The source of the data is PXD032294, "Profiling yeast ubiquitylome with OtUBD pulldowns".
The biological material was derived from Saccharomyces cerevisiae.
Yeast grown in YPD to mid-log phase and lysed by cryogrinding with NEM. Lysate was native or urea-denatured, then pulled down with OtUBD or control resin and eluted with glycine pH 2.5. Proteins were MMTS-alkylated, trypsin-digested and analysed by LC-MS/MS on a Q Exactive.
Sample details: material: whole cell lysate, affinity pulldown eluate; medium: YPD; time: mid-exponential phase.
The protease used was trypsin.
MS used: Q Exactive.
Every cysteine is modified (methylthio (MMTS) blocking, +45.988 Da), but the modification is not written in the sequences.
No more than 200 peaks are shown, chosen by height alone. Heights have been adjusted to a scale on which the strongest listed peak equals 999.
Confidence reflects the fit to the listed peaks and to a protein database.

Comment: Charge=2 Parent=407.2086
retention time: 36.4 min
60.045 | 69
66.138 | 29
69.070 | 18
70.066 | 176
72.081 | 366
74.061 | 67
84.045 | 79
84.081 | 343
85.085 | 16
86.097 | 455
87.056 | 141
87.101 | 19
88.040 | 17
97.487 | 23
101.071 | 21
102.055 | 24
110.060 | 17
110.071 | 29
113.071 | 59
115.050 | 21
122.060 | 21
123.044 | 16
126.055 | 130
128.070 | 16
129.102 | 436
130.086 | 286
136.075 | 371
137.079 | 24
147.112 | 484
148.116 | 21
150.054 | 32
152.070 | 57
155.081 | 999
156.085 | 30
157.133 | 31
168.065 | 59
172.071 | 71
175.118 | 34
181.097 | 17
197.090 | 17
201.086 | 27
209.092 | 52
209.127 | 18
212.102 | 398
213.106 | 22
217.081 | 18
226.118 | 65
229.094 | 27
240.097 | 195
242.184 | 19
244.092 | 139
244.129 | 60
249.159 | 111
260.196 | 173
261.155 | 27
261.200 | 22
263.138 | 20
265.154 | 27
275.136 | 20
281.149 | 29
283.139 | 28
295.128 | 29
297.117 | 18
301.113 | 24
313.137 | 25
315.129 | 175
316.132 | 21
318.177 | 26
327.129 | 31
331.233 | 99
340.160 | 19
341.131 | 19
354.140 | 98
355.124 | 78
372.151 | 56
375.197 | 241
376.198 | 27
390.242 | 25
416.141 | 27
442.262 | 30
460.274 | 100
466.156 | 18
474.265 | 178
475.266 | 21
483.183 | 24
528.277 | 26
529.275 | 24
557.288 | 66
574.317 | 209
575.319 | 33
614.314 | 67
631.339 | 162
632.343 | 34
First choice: SHEEAIK (0.95)
Modified residues: none
Precursor error: -0.2 ppm
Matched intensity: 33%
Bond coverage: 4 of 6
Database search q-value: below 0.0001
Protein's organism: Saccharomyces cerevisiae
Measured neutral mass: 812.403 Da
Order not shown by the fragments: S1-E3
Fragment assignments: y1 147.112, Imm-L/I 86.097, y1-H2O 129.102, Imm-K-NH3 84.081, y1-NH3 130.086, y2 260.196, y4 460.274, y3 331.233, b3 354.140, Imm-E-H2O 84.045, a1 60.045, y4-H2O 442.262, Imm-H 110.071, b4 483.183, Imm-E 102.055, y2 isotope 261.200, y1 isotope 148.116, Imm-L/I isotope 87.101, y2-H2O 242.184, Imm-K-NH3 isotope 85.085